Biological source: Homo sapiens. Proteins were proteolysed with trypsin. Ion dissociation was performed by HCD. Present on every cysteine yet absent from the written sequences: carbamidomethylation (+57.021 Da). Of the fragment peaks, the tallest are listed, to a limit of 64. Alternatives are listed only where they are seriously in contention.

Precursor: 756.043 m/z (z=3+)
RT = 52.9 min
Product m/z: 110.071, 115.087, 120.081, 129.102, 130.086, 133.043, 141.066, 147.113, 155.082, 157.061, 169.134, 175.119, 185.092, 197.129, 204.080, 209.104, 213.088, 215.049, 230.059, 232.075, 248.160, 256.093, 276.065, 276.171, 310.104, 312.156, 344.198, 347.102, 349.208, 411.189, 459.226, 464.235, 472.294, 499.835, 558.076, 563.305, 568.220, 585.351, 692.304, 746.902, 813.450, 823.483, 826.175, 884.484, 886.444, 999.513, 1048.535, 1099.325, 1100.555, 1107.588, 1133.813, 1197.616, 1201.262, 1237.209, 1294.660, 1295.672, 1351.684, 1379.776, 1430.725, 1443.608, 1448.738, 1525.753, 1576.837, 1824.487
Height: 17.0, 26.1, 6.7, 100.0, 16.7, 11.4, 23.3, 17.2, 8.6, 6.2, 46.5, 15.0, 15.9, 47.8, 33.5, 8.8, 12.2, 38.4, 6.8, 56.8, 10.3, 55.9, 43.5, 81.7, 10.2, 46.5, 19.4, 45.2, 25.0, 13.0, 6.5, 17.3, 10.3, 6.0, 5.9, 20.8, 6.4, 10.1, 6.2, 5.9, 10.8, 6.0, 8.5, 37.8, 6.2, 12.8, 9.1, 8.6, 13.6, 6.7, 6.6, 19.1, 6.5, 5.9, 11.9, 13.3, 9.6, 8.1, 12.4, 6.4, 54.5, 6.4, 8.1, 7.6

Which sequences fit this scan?
ACDPVFKPGPPTN(deam)AHIVDTTK
P(correct): 99%

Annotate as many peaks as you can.
y1-18 at 129.102, b2 at 232.075, y14 at 1448.738, int DPV at 312.156, b3 at 347.102, y8 at 884.484, a2 at 204.080, y3 at 349.208, y5 at 563.305, int PVF at 344.198, y11 at 1197.616, y4 at 464.235, y1 at 147.113, immonium H at 110.071, y1-17 at 130.086, y10 at 1100.555, y12 M+1 at 1295.672, int PPTN(deam) at 411.189, y9 at 999.513, y14-18 at 1430.725, y12 at 1294.660, immonium C(cam) at 133.043, y7 at 813.450, int PVFK at 472.294, y2 at 248.160, y13 at 1351.684, y15 at 1576.837, immonium F at 120.081, int DPVF at 459.226

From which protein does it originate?
Titin (TTN, Q8WZ42), residues 24840 to 24860.

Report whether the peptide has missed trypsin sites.
No, none.

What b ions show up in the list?
b2 and b3.